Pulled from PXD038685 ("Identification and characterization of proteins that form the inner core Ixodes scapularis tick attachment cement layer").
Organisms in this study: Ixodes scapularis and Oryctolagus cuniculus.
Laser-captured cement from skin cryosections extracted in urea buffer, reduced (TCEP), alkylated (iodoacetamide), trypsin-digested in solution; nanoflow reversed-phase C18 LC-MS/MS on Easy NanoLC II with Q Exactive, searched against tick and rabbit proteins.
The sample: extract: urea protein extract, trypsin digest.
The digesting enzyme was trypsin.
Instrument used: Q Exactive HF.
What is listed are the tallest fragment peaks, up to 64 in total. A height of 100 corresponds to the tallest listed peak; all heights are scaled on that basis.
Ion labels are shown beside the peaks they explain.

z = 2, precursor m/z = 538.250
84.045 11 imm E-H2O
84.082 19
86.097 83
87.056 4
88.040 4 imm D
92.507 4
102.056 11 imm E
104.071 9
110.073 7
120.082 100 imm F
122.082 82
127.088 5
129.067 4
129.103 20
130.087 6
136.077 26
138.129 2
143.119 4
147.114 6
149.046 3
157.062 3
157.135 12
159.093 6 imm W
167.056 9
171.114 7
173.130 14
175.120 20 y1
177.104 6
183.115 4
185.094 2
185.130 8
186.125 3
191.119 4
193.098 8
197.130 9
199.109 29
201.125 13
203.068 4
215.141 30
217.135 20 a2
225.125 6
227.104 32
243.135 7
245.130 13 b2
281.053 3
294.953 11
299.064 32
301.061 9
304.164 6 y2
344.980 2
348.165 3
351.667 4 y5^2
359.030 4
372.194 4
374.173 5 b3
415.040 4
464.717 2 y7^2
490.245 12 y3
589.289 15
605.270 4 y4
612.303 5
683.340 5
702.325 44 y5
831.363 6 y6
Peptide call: FPEPDWER
How sure: 99%
Chemical formula: C50H66N12O15
Intensity explained: 31%
Bonds covered: 7 of 7
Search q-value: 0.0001
Organism: Ixodes scapularis
Order not fixed by the main ion series: none